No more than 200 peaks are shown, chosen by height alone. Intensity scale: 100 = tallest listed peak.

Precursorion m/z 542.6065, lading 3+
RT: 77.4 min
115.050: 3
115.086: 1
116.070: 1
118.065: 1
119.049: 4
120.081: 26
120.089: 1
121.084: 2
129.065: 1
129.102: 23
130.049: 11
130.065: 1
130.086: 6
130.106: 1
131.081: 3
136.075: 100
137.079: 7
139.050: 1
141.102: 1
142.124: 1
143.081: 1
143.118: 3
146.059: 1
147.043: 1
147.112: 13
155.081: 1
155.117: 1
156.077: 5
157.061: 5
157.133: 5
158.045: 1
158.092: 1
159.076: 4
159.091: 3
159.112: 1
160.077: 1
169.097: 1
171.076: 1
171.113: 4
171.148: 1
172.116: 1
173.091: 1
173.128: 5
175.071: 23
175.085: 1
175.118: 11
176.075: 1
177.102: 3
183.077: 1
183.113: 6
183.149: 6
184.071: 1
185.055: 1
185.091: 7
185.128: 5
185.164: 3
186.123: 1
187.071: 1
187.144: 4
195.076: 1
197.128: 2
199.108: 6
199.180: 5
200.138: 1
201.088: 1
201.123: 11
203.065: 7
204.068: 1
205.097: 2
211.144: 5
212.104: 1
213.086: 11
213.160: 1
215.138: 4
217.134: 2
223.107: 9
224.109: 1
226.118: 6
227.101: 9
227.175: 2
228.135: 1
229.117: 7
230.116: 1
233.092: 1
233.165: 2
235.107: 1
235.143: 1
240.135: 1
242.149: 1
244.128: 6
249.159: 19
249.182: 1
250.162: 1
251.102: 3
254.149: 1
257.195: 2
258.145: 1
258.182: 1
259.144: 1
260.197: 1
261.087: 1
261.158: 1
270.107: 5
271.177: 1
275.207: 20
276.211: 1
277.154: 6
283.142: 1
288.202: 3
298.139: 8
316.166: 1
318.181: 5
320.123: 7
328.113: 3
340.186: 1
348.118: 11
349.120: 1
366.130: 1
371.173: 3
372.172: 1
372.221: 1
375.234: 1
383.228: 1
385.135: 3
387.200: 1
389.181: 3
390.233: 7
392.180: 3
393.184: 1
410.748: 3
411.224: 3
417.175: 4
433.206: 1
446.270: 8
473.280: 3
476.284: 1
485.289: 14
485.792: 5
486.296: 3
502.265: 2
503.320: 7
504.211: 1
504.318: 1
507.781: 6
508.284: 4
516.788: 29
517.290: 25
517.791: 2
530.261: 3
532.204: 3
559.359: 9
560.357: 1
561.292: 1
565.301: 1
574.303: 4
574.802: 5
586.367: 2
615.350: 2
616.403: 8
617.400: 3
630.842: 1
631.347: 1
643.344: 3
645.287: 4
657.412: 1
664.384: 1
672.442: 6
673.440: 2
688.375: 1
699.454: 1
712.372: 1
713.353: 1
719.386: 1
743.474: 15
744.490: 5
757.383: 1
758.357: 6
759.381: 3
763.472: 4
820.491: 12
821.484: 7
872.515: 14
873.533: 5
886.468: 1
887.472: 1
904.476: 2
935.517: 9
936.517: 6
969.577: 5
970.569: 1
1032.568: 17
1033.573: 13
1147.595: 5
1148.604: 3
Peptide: DSYLDPDGFLLDKK
Certainty: firm, 99%
PTMs: none | Formula: C74H112N16O25 | Monoisotopic mass: 1624.7985 Da | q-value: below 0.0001 | Species: Phaeocystis antarctica
Fragment assignments:
imm(Y)	136.075
y9++	516.788
imm(F)	120.081
y9++ iso1	517.290
a2	175.071
y1-H2O	129.102
y2	275.207
internal YL-CO	249.159
y9	1032.568
y1	147.112
y9 iso1	1033.573
y7	820.491
internal LD-CO	201.123
b3-H2O	348.118
internal DP	213.086
y8	935.517
internal SY-CO	223.107
y5	616.403
internal DP-CO	185.091
b2	203.065
y4	503.320
y3	390.233
imm(Y) iso1	137.079
internal DGF	320.123
internal LD	229.117
y8 iso1	936.517
y1-NH3	130.086
internal DK	244.128
internal YL	277.154
y9-H2O++	507.781
internal PDG	270.107
y10	1147.595
y10++ iso1	574.802
internal LL-CO	199.180
internal GFL	318.181
y10++	574.303
internal PDGF	417.175
y6	763.472
y9-H2O++ iso1	508.284
internal YLD	392.180
internal DPDG	385.135
internal PDGFL	530.261
internal DPD	328.113
internal GF-CO	177.102
y10 iso1	1148.604
internal PDGFLL	643.344
internal SY	251.102
y7++	410.748
y2-H2O	257.195
internal GF	205.097
imm(F) iso1	121.084
y9++ iso2	517.791
internal FL-CO	233.165
internal LL	227.175
b3-H2O iso1	349.120
b2-H2O	185.055
internal FL	261.158
internal YL-CO iso1	250.162
y10-H2O++	565.301
y11++ iso1	631.347
y11++	630.842
y12++	712.372
internal DGFL	433.206
internal SY-CO iso1	224.109
y2 iso1	276.211
internal SY-H2O	233.092
y2-NH3	258.182
b2 iso1	204.068
internal YLD iso1	393.184
y3-H2O	372.221
b3	366.130
a2 iso1	176.075

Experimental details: Source organism: Phaeocystis antarctica. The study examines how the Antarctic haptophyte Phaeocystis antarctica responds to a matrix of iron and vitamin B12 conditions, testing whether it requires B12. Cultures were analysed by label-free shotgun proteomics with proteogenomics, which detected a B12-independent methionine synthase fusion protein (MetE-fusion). Enzymatic digestion was performed using trypsin. The mass spectrometer used for acquisition was Q Exactive.